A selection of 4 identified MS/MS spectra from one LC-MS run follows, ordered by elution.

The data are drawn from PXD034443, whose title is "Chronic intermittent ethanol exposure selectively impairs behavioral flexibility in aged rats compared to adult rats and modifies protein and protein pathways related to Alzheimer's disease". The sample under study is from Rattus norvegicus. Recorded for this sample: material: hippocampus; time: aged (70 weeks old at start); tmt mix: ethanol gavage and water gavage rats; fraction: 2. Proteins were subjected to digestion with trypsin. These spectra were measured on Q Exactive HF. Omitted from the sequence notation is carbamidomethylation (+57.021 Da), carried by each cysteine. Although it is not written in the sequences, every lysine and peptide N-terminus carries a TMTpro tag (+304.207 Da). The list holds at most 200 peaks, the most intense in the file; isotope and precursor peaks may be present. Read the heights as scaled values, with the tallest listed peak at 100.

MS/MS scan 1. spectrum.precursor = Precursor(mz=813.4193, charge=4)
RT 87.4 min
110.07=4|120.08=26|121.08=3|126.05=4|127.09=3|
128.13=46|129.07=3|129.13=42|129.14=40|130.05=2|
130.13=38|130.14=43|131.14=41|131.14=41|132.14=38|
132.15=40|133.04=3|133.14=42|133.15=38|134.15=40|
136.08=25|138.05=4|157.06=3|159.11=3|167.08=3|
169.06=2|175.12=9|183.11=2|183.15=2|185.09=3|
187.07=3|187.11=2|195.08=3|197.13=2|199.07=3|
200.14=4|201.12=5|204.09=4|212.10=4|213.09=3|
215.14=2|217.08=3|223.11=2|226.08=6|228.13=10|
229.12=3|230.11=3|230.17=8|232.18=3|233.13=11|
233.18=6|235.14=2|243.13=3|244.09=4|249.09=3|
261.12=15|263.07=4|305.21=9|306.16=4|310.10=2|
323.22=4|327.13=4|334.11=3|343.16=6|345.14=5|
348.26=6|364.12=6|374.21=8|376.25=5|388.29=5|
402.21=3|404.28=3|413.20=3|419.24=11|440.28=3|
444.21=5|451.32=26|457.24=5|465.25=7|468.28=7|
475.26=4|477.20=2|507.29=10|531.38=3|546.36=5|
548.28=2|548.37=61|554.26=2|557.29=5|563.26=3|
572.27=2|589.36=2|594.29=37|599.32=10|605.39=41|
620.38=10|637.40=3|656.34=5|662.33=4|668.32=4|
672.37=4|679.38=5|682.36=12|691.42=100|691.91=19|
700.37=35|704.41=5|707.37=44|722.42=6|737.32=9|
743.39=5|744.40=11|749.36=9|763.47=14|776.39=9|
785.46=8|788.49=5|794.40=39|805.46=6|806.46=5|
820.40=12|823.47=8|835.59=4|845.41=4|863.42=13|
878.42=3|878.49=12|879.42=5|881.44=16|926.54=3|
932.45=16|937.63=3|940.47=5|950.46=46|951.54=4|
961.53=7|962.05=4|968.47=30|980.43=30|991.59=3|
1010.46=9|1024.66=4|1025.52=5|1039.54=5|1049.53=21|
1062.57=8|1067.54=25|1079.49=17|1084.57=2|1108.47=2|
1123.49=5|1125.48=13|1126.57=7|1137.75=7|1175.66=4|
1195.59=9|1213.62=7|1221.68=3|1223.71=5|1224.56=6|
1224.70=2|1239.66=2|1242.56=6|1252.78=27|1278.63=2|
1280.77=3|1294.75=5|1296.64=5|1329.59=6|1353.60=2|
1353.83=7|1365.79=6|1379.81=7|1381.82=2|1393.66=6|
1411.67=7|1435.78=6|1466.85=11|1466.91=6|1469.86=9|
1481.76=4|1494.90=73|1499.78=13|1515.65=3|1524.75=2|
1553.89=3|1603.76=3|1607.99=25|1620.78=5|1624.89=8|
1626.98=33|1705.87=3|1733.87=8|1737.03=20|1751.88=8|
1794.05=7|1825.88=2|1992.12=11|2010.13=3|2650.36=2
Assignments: [(451.32, "y(1) +K"), (548.37, "y(2) +P"), (605.39, "y(3) +G"), (763.47, "y(5) +AS"), (878.49, "y(6) +D"), (1025.52, "y(7) +M[Oxidation]"), (1126.57, "y(8) +T"), (1239.66, "y(9) +L"), (1499.78, "y(11) +PY"), (465.25, "b(1) +C"), (594.29, "b(2) +E"), (707.37, "b(3) +L"), (794.40, "b(4) +S"), (881.44, "b(5) +S"), (968.47, "b(6) +S"), (1067.54, "b(7) +V"), (1195.59, "b(8) +Q"), (1296.64, "b(9) +T"), (1411.67, "b(10) +D"), (1524.75, "b(11) +I"), (1751.88, "b(13) +NL"), (961.53, "y(7)-CH4SO"), (1062.57, "y(8)-CH4SO"), (1175.66, "y(9)-CH4SO"), (1435.78, "y(11)-CH4SO"), (1481.76, "y(11)-H2O"), (776.39, "b(4)-H2O"), (863.42, "b(5)-H2O"), (950.46, "b(6)-H2O"), (1049.53, "b(7)-H2O"), (1278.63, "b(9)-H2O"), (1393.66, "b(10)-H2O"), (1620.78, "b(12)-H2O"), (1733.87, "b(13)-H2O"), (679.38, "a(3)"), (940.47, "a(6)"), (1039.54, "a(7)"), (327.13, "internal-QTD-H2O"), (334.11, "internal-M[Oxidation]DA"), (343.16, "internal-DIN"), (345.14, "internal-QTD"), (364.12, "internal-TM[Oxidation]D"), (374.21, "internal-LPY"), (444.21, "internal-VQTD"), (475.26, "internal-PYLT"), (477.20, "internal-LTM[Oxidation]D"), (737.32, "internal-PYLTM[Oxidation]D"), (133.04, "imm C(cam)"), (136.08, "imm Y"), (305.21, "cleaved tag"), (128.13, "reporter ion"), (129.13, "reporter ion"), (129.14, "reporter ion"), (130.13, "reporter ion"), (130.14, "reporter ion"), (131.14, "reporter ion"), (131.14, "reporter ion"), (132.14, "reporter ion"), (132.15, "reporter ion"), (133.14, "reporter ion"), (133.15, "reporter ion"), (134.15, "reporter ion")]
Proposed peptide: CELSSSVQTDINLPYLTM[Oxidation]DASGPK [high, 99%]
Order not fixed by the main ion series: N12-L13, P14-Y15, A20-S21

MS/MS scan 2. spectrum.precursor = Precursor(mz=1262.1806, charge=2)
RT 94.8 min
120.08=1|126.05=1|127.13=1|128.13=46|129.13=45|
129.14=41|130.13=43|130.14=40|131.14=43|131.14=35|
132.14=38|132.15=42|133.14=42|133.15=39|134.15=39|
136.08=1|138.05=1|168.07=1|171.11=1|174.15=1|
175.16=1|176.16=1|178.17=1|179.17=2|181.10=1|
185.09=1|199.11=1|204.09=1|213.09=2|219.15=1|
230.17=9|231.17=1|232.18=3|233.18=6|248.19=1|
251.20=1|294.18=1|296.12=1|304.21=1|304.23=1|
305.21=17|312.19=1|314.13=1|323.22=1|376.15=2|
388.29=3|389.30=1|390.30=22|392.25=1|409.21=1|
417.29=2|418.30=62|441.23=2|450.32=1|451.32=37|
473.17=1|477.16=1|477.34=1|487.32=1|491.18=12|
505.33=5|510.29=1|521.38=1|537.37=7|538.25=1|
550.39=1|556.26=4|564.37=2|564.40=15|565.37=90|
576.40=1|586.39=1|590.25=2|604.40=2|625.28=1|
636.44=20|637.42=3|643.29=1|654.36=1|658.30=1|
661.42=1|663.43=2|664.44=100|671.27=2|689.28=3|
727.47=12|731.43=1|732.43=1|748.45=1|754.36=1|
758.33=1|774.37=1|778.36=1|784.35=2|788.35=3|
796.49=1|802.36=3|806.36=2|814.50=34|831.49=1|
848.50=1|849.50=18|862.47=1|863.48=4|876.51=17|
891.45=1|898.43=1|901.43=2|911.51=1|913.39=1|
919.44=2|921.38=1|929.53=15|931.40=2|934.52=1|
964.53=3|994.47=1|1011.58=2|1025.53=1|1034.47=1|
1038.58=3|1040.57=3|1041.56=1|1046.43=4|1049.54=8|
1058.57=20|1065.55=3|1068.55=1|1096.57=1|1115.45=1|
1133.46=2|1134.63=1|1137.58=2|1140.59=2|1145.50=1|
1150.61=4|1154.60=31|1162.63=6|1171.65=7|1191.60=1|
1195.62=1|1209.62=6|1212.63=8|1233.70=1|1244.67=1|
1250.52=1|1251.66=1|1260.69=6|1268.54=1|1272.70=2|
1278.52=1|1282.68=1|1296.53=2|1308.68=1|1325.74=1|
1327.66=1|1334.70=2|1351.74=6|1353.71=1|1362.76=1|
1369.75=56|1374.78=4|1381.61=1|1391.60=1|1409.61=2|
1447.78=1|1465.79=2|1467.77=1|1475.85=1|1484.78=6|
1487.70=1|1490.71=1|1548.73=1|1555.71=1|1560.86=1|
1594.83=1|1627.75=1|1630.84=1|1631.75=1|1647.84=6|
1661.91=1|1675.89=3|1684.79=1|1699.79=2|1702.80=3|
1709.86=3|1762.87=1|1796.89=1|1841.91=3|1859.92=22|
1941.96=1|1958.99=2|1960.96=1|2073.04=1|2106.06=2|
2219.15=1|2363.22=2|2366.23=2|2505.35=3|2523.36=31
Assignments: [(451.32, "y(1) +K"), (564.40, "y(2) +L"), (727.47, "y(3) +Y"), (814.50, "y(4) +S"), (929.53, "y(5) +D"), (1058.57, "y(6) +E"), (1171.65, "y(7) +I"), (1272.70, "y(8) +T"), (1369.75, "y(9) +P"), (1484.78, "y(10) +D"), (1647.84, "y(11) +Y"), (1762.87, "y(12) +D"), (1859.92, "y(13) +P"), (1958.99, "y(14) +V"), (2106.06, "y(15) +F"), (418.30, "b(1) +I"), (565.37, "b(2) +F"), (664.44, "b(3) +V"), (876.51, "b(5) +PD"), (1154.60, "b(7) +YD"), (1251.66, "b(8) +P"), (1465.79, "b(10) +TI"), (1594.83, "b(11) +E"), (1709.86, "b(12) +D"), (1796.89, "b(13) +S"), (2073.04, "b(15) +YL"), (796.49, "y(4)-H2O"), (911.51, "y(5)-H2O"), (1351.74, "y(9)-H2O"), (1841.91, "y(13)-H2O"), (1334.70, "b(9)-H2O"), (1447.78, "b(10)-H2O"), (1941.96, "b(14)-H2O"), (390.30, "a(1)"), (537.37, "a(2)"), (636.44, "a(3)"), (2523.36, "parent"), (171.11, "internal-PT-CO"), (181.10, "internal-PT-H2O"), (185.09, "internal-PD-CO"), (199.11, "internal-PT"), (213.09, "internal-PD"), (294.18, "internal-PTI-H2O"), (296.12, "internal-DPT-H2O"), (312.19, "internal-PTI"), (314.13, "internal-DPT"), (376.15, "internal-PDY"), (441.23, "internal-PTIE"), (491.18, "internal-PDYD"), (556.26, "internal-PTIED"), (643.29, "internal-PTIEDS"), (689.28, "internal-PDYDPT"), (120.08, "imm F"), (136.08, "imm Y"), (305.21, "cleaved tag"), (127.13, "reporter ion"), (128.13, "reporter ion"), (129.13, "reporter ion"), (129.14, "reporter ion"), (130.13, "reporter ion"), (130.14, "reporter ion"), (131.14, "reporter ion"), (131.14, "reporter ion"), (132.14, "reporter ion"), (132.15, "reporter ion"), (133.14, "reporter ion"), (133.15, "reporter ion"), (134.15, "reporter ion")]
Proposed peptide: IFVPDYDPTIEDSYLK [high, 99%]
Order not fixed by the main ion series: none

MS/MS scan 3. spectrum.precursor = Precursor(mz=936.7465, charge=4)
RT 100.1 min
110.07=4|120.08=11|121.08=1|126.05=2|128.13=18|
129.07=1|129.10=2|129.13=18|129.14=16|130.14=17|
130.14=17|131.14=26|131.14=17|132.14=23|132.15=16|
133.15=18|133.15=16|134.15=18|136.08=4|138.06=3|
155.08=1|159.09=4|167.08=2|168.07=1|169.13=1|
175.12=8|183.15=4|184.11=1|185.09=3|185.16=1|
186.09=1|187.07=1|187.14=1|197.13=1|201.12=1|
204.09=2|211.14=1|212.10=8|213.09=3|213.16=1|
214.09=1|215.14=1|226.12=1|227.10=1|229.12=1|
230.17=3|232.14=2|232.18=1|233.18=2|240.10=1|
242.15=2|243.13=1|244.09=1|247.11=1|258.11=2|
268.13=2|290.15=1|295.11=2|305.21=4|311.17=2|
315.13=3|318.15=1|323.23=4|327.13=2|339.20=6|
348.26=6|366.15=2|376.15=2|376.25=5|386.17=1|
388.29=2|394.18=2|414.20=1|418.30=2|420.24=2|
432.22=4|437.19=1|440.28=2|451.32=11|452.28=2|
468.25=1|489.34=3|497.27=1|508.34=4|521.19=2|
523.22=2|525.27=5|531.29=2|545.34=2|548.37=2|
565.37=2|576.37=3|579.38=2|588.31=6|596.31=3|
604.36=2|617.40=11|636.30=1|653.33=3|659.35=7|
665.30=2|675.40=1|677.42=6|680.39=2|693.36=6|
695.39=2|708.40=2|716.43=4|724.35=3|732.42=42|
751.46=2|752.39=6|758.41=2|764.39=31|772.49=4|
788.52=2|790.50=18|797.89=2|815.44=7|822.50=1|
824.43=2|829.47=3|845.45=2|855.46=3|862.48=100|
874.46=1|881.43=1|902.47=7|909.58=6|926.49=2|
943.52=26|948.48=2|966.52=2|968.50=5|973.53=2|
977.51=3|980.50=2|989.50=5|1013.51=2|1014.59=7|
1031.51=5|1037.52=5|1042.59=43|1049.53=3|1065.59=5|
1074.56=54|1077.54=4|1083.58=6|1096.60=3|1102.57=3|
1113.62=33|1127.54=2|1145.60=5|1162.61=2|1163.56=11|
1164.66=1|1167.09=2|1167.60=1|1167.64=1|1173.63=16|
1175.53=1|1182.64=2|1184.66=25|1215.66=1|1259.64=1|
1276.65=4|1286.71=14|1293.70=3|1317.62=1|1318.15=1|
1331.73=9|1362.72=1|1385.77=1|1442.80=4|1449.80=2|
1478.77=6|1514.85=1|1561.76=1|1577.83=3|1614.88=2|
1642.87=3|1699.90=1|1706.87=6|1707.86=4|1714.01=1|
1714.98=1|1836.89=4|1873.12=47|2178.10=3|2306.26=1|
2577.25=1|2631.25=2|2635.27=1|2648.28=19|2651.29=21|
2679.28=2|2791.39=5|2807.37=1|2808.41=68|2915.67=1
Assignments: [(175.12, "y(1) +R"), (545.34, "y(5)"), (708.40, "y(6) +Y"), (862.48, "y(8) +PG"), (977.51, "y(9) +D"), (1074.56, "y(10) +P"), (1173.63, "y(11) +V"), (1286.71, "y(12) +I"), (1385.77, "y(13) +V"), (1442.80, "y(14) +G"), (1642.87, "y(16) +EA"), (1699.90, "y(17) +G"), (376.25, "b(1) +A"), (489.34, "b(2) +L"), (617.40, "b(3) +Q"), (732.42, "b(4) +D"), (829.47, "b(5) +P"), (943.52, "b(6) +N"), (1042.59, "b(7) +V"), (1113.62, "b(8) +A"), (1184.66, "b(9) +A"), (1331.73, "b(10) +F"), (1478.77, "b(11) +M[Oxidation]"), (1577.83, "b(12) +V"), (1706.87, "b(13) +E"), (845.45, "y(8)-NH3"), (926.49, "b(6)-NH3"), (1096.60, "b(8)-NH3"), (1167.64, "b(9)-NH3"), (348.26, "a(1)"), (1014.59, "a(7)"), (129.07, "internal-AG"), (155.08, "internal-PG"), (169.13, "internal-VP-CO"), (183.15, "internal-PI-CO"), (184.11, "internal-PN-CO"), (185.09, "internal-DP-CO"), (185.16, "internal-VI-CO"), (186.09, "internal-QG"), (187.07, "internal-GE"), (187.14, "internal-LT-CO"), (197.13, "internal-VP"), (201.12, "internal-VE-CO"), (211.14, "internal-PI"), (212.10, "internal-PN"), (213.09, "internal-DP"), (213.16, "internal-VI"), (215.14, "internal-LT"), (227.10, "internal-EP"), (229.12, "internal-VE"), (240.10, "internal-GEA-H2O"), (242.15, "internal-LQ"), (244.09, "internal-QD"), (247.11, "internal-M[Oxidation]V"), (258.11, "internal-GEA"), (290.15, "internal-AAF"), (295.11, "internal-FM[Oxidation]"), (311.17, "internal-PNV"), (315.13, "internal-QGE"), (318.15, "internal-PGY"), (327.13, "internal-DPN"), (339.20, "internal-PIQ"), (366.15, "internal-AFM[Oxidation]"), (376.15, "internal-M[Oxidation]VE"), (386.17, "internal-QGEA"), (394.18, "internal-FM[Oxidation]V"), (437.19, "internal-AAFM[Oxidation]"), (468.25, "internal-EPIQ"), (523.22, "internal-FM[Oxidation]VE"), (525.27, "internal-PIQGE"), (596.31, "internal-PIQGEA"), (120.08, "imm F"), (136.08, "imm Y"), (305.21, "cleaved tag"), (128.13, "reporter ion"), (129.13, "reporter ion"), (129.14, "reporter ion"), (130.14, "reporter ion"), (130.14, "reporter ion"), (131.14, "reporter ion"), (131.14, "reporter ion"), (132.14, "reporter ion"), (132.15, "reporter ion"), (133.15, "reporter ion"), (133.15, "reporter ion"), (134.15, "reporter ion"), (121.08, "imm F isotope")]
Proposed peptide: ALQDPNVAAFM[Oxidation]VEPIQGEAGVIVPDPGYLTGVR [high, 99%]
Order not fixed by the main ion series: P14-Q16, E18-A19, P26-G27, L29-V32

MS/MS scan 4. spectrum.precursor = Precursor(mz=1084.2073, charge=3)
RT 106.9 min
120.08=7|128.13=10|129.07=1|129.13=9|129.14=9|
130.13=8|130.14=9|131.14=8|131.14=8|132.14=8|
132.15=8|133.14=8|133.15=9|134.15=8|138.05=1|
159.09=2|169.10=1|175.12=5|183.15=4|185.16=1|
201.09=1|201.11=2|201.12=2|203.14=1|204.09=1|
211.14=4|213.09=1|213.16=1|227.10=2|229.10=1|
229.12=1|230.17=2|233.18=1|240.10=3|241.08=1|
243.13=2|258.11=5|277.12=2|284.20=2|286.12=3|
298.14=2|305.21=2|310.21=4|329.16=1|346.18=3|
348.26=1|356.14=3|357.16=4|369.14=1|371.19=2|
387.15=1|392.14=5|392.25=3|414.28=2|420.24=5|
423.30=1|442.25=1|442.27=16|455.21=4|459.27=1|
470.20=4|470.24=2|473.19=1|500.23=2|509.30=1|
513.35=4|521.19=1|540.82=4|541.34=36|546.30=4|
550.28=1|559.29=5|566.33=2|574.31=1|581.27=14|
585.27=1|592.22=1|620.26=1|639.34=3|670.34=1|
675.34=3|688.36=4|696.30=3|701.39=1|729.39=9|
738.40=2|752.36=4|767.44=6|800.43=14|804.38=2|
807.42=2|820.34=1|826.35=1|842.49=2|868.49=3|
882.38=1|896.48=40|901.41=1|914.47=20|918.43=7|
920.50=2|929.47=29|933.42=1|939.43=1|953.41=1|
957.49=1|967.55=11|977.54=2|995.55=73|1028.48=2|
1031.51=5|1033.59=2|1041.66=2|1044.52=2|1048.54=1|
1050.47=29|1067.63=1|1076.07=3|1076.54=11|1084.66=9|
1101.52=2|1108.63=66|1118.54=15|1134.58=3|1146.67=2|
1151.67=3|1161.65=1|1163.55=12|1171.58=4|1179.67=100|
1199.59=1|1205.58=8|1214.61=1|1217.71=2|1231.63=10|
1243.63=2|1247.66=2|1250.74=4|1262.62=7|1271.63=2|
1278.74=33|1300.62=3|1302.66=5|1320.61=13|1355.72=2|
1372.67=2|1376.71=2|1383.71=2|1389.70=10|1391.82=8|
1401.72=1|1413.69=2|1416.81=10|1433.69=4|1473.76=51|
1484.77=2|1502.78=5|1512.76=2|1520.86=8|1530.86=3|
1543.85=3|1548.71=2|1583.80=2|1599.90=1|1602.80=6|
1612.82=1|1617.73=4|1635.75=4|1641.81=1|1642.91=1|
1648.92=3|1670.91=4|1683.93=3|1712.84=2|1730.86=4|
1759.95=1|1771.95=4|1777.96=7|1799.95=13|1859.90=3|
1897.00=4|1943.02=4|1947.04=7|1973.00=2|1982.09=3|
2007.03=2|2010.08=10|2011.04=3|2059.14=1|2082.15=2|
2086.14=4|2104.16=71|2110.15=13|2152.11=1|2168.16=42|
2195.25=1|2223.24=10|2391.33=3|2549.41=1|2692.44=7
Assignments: [(175.12, "y(1) +R"), (346.18, "y(3) +GN"), (459.27, "y(4) +L"), (546.30, "y(5) +S"), (675.34, "y(6) +E"), (804.38, "y(7) +E"), (918.43, "y(8) +N"), (1031.51, "y(9) +L"), (1118.54, "y(10) +S"), (1231.63, "y(11) +L"), (1302.66, "y(12) +A"), (1389.70, "y(13) +S"), (1502.78, "y(14) +L"), (509.30, "b(2) +GF"), (566.33, "b(3) +G"), (729.39, "b(4) +Y"), (800.43, "b(5) +A"), (929.47, "b(6) +E"), (1076.54, "b(7) +F"), (1205.58, "b(8) +E"), (1320.61, "b(9) +D"), (1433.69, "b(10) +L"), (1548.71, "b(11) +D"), (1635.75, "b(12) +S"), (901.41, "y(8)-NH3"), (1101.52, "y(10)-NH3"), (1214.61, "y(11)-NH3"), (1372.67, "y(13)-NH3"), (1484.77, "y(14)-H2O"), (957.49, "y(18)-NH3 2+"), (1617.73, "b(12)-H2O"), (701.39, "a(4)"), (1048.54, "a(7)"), (120.08, "imm F"), (305.21, "cleaved tag"), (128.13, "reporter ion"), (129.13, "reporter ion"), (129.14, "reporter ion"), (130.13, "reporter ion"), (130.14, "reporter ion"), (131.14, "reporter ion"), (131.14, "reporter ion"), (132.14, "reporter ion"), (132.15, "reporter ion"), (133.14, "reporter ion"), (133.15, "reporter ion"), (134.15, "reporter ion")]
Proposed peptide: GFGYAEFEDLDSLLSALSLNEESLGNR [high, 99%]
Order not fixed by the main ion series: G1-F2, G25-N26